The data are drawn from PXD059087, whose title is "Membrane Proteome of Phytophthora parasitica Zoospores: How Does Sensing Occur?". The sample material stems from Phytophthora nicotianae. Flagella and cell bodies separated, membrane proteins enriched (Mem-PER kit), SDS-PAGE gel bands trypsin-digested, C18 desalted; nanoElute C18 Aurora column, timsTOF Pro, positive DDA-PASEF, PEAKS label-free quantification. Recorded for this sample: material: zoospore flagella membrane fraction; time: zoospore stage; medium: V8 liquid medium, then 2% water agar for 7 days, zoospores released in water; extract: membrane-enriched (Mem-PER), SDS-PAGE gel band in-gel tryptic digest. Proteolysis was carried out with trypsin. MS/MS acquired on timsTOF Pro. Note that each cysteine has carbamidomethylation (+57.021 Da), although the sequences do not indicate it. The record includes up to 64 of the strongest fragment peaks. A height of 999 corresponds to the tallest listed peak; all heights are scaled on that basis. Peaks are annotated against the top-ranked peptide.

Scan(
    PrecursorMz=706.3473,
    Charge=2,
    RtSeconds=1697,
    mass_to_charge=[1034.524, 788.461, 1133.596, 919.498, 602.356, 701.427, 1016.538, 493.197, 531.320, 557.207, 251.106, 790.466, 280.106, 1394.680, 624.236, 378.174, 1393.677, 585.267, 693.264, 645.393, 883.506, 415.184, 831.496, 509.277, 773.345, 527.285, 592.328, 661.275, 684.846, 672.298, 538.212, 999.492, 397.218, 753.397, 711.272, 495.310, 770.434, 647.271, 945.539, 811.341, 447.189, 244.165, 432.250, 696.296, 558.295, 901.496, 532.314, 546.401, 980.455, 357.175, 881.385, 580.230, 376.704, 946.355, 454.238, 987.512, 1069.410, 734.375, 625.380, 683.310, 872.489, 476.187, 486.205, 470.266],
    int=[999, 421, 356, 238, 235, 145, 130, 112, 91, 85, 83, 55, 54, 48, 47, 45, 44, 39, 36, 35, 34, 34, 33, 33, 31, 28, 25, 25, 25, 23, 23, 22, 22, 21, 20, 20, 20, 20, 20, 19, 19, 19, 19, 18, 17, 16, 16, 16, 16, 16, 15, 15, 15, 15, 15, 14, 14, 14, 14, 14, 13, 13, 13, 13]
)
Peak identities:
y2	244.17
a2	251.11
b3	378.17
y4	432.25
b4	493.20
y5	531.32
y11-18^2+	558.30
y6	602.36
b5	624.24
b6-18	693.26
y7	701.43
b6	711.27
y8	788.46
b8	881.39
y9-18	901.50
y9	919.50
b9	980.46
y10	1034.52
y11	1133.60
Rank 1: DYVDMSVAVSTPK (confidence 0.99)
Explained intensity: 70%
Backbone bonds with an ion: 9 of 12
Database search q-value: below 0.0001
Precursor neutral mass: 1410.680 Da
Order not fixed by the main ion series: D1-Y2, S10-T11, P12-K13